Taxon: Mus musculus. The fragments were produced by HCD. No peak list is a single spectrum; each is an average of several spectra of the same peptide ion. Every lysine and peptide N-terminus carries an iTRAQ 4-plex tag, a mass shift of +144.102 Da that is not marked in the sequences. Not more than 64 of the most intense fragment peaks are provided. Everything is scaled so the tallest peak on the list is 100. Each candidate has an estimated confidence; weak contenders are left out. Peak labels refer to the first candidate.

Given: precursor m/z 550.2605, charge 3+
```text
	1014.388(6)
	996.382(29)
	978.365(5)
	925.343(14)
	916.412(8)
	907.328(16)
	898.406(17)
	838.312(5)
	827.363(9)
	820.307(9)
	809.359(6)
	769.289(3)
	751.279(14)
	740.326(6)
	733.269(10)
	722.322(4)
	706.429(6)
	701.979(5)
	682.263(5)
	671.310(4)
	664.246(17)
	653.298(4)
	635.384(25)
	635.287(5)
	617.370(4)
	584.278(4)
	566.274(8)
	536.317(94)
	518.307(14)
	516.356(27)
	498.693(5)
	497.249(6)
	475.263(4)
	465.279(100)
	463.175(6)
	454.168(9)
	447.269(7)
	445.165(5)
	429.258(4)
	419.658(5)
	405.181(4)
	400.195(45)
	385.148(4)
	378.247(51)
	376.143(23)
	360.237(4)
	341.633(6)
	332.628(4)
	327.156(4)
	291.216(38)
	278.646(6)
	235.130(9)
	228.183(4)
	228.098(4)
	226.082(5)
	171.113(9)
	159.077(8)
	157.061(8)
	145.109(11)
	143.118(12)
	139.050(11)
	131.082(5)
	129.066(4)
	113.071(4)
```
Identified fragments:
131.082	SA-CO internal
143.118	AV-CO internal
145.109	whole tag
159.077	SA internal
171.113	AV internal
291.216	y1+
360.237	y2-H2O+
378.247	y2+
400.195	b3-H3PO4+
447.269	y3-H2O+
465.279	y3+
475.263	y9-H2O++
497.249	b4-H3PO4+
518.307	y4-H2O+
536.317	y4+
584.278	b5-H3PO4+
617.370	y5-H2O+
635.384	y5+
664.246	b5-H2O+
671.310	b6-H3PO4+
682.263	b5+
706.429	y6+
751.279	b6-H2O+
769.289	b6+
838.312	b7-H2O+
916.412	b9-H3PO4+
925.343	b8-H2O+
996.382	b9-H2O+
1014.388	b9+
Putative IDs: {"DAS(+79.97)PSSSSAVASSK": "99%"}
Mods: phosphorylation on S3 | Species: Mus musculus | Order taken from the database: D1-S5